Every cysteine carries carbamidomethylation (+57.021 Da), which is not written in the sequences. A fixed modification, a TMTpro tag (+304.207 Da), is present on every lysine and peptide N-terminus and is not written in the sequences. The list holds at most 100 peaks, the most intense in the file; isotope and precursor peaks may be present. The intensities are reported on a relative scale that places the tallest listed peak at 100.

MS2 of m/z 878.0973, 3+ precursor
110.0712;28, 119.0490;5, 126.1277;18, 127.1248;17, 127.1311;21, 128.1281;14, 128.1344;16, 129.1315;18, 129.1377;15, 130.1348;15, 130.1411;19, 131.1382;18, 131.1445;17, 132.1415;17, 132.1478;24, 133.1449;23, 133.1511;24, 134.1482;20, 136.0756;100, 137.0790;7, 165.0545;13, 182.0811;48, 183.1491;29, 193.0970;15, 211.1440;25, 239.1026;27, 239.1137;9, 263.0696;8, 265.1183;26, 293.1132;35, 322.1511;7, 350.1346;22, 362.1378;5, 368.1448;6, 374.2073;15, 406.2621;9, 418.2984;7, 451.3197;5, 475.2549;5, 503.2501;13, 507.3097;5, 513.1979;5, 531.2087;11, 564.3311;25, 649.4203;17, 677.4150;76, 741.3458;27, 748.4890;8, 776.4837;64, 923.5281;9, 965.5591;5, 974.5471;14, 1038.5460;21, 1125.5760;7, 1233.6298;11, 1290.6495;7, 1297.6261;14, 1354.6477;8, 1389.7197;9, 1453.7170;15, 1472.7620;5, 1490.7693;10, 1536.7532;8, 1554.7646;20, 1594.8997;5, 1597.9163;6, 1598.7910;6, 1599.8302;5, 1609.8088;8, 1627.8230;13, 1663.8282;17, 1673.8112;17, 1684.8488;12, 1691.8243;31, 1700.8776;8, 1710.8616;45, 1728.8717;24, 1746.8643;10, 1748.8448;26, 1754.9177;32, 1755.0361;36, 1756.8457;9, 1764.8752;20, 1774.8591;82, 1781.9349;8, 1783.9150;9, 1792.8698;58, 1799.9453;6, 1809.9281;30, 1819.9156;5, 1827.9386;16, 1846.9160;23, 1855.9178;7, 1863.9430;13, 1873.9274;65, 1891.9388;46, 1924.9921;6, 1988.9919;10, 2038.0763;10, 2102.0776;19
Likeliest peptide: TTGIVM[Oxidation]DSGDGVTHTVPIYEGY
Probability correct: 0.99
Precursor mass error: +0.1 ppm
Intensity explained: 81%
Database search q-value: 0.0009
Neutral mass: 2631.270 Da
Termini: one end was not made by the enzyme
Order not shown by the fragments: M6-D7, G9-D10
Peak labels: 110.07 is imm. H | 126.13 is reporter ion | 127.12 is reporter ion | 127.13 is reporter ion | 128.13 is reporter ion | 128.13 is reporter ion | 129.13 is reporter ion | 129.14 is reporter ion | 130.13 is reporter ion | 130.14 is reporter ion | 131.14 is reporter ion | 131.14 is reporter ion | 132.14 is reporter ion | 132.15 is reporter ion | 133.14 is reporter ion | 133.15 is reporter ion | 134.15 is reporter ion | 136.08 is imm. Y | 137.08 is imm. Y M+1 | 182.08 is y1 | 183.15 is int PI-CO | 211.14 is int PI | 239.10 is y2 | 239.11 is int TH | 263.07 is int M[Oxidation]D | 265.12 is int YE-CO | 293.11 is int YE | 350.13 is y3-H2O | 362.14 is int VM[Oxidation]D | 368.14 is y3 | 374.21 is int PIY | 406.26 is b1 | 503.25 is int PIYE | 507.31 is b2 | 513.20 is y4-H2O | 531.21 is y4 | 564.33 is b3 | 649.42 is a4 | 677.42 is b4 | 741.35 is y6 | 748.49 is a5 | 776.48 is b5 | 974.55 is b7-CH4SO | 1038.55 is b7 | 1125.58 is b8 | 1233.63 is b10-CH4SO | 1290.65 is b11-CH4SO | 1297.63 is b10 | 1354.65 is b11 | 1389.72 is b12-CH4SO | 1453.72 is b12 | 1490.77 is b13-CH4SO | 1536.75 is b13-H2O | 1554.76 is b13 | 1627.82 is b14-CH4SO | 1663.83 is a14 | 1673.81 is b14-H2O | 1691.82 is b14 | 1728.87 is b15-CH4SO | 1764.88 is a15 | 1774.86 is b15-H2O | 1792.87 is b15 | 1827.94 is b16-CH4SO | 1863.94 is a16 | 1873.93 is b16-H2O | 1891.94 is b16 | 1924.99 is b17-CH4SO | 1988.99 is b17 | 2038.08 is b18-CH4SO | 2102.08 is b18

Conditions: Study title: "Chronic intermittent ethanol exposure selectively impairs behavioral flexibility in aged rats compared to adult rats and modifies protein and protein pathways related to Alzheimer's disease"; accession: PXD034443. Sampled organism(s): Rattus norvegicus. Conditions of this sample: material: hippocampus; time: young adult (8 weeks old at start); tmt mix: ethanol gavage and water gavage rats; fraction: 15. The protease used was trypsin. MS used: Q Exactive HF.